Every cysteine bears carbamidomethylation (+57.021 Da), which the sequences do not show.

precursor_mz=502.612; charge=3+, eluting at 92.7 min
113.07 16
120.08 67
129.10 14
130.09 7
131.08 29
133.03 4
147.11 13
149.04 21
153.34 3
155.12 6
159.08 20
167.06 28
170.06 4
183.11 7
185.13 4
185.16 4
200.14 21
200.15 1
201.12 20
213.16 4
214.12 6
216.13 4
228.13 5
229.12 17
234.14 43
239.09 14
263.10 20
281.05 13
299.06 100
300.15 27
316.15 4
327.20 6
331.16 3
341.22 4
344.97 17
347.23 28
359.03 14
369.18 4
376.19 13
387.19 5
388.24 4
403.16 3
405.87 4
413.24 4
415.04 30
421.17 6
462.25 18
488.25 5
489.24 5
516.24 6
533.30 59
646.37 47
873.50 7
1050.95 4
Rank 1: GTFDLVNILADLSK (confident, 99%)
Formula: C68H112N16O22
Bonds covered: 9 of 13
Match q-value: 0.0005
Protein match: Phosphoglycerate kinase (PGK1, Q9M7P7)
Protein's organism: Phaeodactylum tricornutum
Observed mass: 1504.814 Da
Peak annotations:
| m/z | ion |
|---|---|
| 120.08 | immonium F |
| 129.10 | y1-H2O |
| 130.09 | y1-NH3 |
| 131.08 | a2 |
| 147.11 | y1 |
| 159.08 | b2 |
| 183.11 | int LS-H2O |
| 185.13 | int LA |
| 185.16 | int LV-CO |
| 200.14 | int NI-CO |
| 201.12 | int LS |
| 213.16 | int LV |
| 214.12 | int VN |
| 216.13 | y2-H2O |
| 228.13 | int NI |
| 229.12 | int DL |
| 234.14 | y2 |
| 263.10 | int FD |
| 300.15 | int LAD |
| 316.15 | int DLS |
| 327.20 | int LVN |
| 341.22 | int NIL |
| 347.23 | y3 |
| 376.19 | int FDL |
| 387.19 | int ADLS |
| 403.16 | b4-H2O |
| 413.24 | int ILAD |
| 421.17 | b4 |
| 462.25 | y4 |
| 516.24 | b5-H2O |
| 533.30 | y5 |
| 646.37 | y6 |
| 873.50 | y8 |

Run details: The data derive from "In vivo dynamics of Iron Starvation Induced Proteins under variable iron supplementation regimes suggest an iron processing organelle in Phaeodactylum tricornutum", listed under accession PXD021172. The sample under study is from Phaeodactylum tricornutum. Sample conditions: material: cells. The protein sample was treated with trypsin for digestion. Instrument used: Q Exactive Plus.